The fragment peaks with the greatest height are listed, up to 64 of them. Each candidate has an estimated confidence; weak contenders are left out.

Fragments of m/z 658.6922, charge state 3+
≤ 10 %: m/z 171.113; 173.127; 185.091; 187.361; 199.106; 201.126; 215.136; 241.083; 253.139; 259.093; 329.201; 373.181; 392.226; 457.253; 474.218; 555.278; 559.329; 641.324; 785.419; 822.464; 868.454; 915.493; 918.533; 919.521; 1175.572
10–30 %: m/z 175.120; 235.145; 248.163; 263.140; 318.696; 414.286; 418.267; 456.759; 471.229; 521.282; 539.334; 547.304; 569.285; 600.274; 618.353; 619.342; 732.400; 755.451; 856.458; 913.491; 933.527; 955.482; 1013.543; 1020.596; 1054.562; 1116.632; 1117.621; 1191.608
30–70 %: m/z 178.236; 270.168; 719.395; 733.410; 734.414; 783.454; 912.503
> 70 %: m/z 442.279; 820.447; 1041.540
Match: unassigned

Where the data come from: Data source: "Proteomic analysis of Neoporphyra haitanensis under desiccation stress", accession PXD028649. Source species: Pyropia haitanensis. Sample details: material: thalli; treatment: desiccation to 5% relative water content. Cleaved with trypsin. Peptides were fragmented with HCD and the spectra were recorded on Orbitrap Fusion Lumos.